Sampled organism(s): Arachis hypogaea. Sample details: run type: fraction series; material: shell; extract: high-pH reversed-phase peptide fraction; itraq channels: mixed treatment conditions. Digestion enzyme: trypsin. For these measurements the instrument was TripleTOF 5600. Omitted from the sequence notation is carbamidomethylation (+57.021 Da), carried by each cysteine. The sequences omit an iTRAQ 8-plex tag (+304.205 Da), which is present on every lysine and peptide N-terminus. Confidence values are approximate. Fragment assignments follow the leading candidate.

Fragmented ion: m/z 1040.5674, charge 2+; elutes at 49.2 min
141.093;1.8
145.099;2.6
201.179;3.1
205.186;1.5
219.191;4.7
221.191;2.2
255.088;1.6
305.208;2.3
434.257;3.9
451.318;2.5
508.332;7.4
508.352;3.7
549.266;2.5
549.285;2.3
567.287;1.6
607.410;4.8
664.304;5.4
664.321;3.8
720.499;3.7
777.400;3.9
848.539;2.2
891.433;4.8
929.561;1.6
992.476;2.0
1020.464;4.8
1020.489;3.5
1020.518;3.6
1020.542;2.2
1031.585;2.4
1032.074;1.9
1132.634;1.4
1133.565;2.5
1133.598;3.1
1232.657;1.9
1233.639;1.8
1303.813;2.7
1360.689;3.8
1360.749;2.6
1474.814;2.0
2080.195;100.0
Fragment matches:
508.332: y2
664.304: b3
891.433: b5
607.410: y3
434.257: b1
777.400: b4
1360.689: b9
720.499: y4
1020.489: b6
1303.813: y9
451.318: y1
1133.565: b7
1031.585: precursor-H2O(2+)
549.285: b2
848.539: y5
1032.074: precursor-NH3(2+)
Interpretation: EDDLNEIVQLVGK (prob. 0.99)
Mods: only the fixed ones | Monoisotopic mass: 2079.1673 Da | Mass error: -22.6 ppm | Explained intensity: 27% | Bond coverage: 12 of 12 | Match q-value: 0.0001 | Species: Arachis hypogaea | Precursor neutral mass: 2079.120 Da